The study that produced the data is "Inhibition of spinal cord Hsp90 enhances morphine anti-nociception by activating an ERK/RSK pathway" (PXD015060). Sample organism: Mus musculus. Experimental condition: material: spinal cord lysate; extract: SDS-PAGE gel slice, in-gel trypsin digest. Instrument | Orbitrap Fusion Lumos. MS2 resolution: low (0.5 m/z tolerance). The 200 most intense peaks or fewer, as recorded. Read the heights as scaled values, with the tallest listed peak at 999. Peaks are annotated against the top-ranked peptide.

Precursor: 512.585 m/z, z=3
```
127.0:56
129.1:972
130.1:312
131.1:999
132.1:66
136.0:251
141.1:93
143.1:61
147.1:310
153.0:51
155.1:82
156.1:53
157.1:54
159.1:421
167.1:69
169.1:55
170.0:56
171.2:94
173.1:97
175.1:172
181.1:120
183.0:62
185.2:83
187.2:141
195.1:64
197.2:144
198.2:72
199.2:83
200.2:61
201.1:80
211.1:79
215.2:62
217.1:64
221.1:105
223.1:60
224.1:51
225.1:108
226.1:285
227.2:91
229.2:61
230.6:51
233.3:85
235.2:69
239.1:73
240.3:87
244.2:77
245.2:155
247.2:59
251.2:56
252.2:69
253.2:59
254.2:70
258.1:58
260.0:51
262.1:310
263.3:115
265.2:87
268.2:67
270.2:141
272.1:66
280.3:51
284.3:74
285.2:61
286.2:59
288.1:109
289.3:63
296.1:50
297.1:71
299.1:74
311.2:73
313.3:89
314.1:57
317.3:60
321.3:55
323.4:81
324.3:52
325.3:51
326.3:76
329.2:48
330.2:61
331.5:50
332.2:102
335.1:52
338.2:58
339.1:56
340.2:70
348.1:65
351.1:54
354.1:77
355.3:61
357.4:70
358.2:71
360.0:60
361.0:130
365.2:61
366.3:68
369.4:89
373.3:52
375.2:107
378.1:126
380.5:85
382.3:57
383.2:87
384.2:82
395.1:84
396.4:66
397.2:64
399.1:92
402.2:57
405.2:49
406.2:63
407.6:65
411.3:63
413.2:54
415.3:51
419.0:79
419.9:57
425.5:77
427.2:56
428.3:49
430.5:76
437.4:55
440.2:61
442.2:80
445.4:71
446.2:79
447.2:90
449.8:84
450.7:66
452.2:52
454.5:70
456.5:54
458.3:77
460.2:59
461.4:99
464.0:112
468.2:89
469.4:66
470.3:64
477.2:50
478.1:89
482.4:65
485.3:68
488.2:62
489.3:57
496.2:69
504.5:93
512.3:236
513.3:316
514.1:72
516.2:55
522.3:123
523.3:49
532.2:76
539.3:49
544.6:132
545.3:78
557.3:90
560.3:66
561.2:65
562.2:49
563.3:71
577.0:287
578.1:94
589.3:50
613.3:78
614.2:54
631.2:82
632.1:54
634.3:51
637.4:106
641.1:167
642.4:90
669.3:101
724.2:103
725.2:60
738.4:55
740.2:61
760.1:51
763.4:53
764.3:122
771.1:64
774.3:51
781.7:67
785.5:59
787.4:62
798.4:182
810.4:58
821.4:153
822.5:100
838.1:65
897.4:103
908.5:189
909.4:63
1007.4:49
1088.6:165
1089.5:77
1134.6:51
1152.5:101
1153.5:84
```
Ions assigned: y1-18 = 129.1, a2 = 131.1, y1 = 147.1, b2 = 159.1, y2 = 262.1, y3 = 375.2, y4 = 522.3, y4+i = 523.3, y10(2+) = 577.0, y5 = 637.4, y11(2+) = 641.1, y7 = 821.4, y7+i = 822.5, y8 = 908.5, y8+i = 909.4, y10 = 1152.5, y10+i = 1153.5
Sequences that fit:
* SAPKPM[+15.9949]SPSDFLDK	0.99
Modified residues: oxidation on M6 | Formula: C67H106N16O23S | Monoisotopic mass: 1534.7337 Da | Matched intensity: 24% | Residues the ladder does not order: S1-A2, P5-M6, P8-S9